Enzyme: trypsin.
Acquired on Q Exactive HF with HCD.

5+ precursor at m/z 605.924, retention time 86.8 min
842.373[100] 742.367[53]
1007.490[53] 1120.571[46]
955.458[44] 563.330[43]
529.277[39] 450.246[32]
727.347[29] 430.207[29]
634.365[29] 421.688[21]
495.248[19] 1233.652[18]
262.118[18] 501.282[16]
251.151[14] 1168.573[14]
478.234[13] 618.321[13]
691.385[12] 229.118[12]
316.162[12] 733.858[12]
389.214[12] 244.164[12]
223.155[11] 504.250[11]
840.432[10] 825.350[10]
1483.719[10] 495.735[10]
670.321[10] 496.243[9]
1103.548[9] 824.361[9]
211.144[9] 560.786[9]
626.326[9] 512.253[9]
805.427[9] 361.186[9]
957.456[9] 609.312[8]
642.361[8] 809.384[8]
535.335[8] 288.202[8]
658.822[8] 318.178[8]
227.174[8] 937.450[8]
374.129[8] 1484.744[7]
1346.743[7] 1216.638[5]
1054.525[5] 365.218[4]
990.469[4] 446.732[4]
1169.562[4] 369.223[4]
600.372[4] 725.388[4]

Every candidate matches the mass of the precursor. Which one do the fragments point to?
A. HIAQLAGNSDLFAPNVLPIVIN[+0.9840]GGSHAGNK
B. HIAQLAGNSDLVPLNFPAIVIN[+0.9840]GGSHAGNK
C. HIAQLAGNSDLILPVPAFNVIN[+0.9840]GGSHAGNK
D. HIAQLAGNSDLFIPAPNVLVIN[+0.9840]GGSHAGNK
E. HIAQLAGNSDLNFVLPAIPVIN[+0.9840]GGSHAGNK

Best fit: C
How many b and y ions does each candidate match? 20 for A, 20 for B, 27 for C, 20 for D and 20 for E.

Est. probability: 0.99
Ions assigned: 211.144 -> internal-LP, 223.155 -> a2, 227.174 -> internal-LI, 229.118 -> internal-DL, 251.151 -> b2, 262.118 -> internal-FN, 316.162 -> internal-PAF, 318.178 -> y3, 361.186 -> internal-FNV, 365.218 -> internal-PVPA, 374.129 -> internal-GNSD, 389.214 -> y4, 421.688 -> y9 2+, 430.207 -> internal-PAFN, 446.732 -> b9 2+, 450.246 -> b4, 478.234 -> y10 2+, 495.248 -> y15 3+, 495.735 -> b10-NH3 2+, 504.250 -> b10 2+, 529.277 -> internal-PAFNV, 535.335 -> a5, 560.786 -> b11 2+, 563.330 -> b5, 626.326 -> internal-PVPAFN, 634.365 -> b6, 642.361 -> internal-PAFNVI, 670.321 -> y7, 691.385 -> b7, 727.347 -> y8, 733.858 -> y15-NH3 2+, 742.367 -> y15 2+, 805.427 -> b8, 824.361 -> y9-H2O, 825.350 -> y9-NH3, 840.432 -> y17 2+, 842.373 -> y9, 937.450 -> y10-H2O, 955.458 -> y10, 990.469 -> b10-NH3, 1007.490 -> b10, 1054.525 -> y11, 1103.548 -> b11-NH3, 1120.571 -> b11, 1168.573 -> y12, 1216.638 -> b12-NH3, 1233.652 -> b12, 1346.743 -> b13, 1483.719 -> y15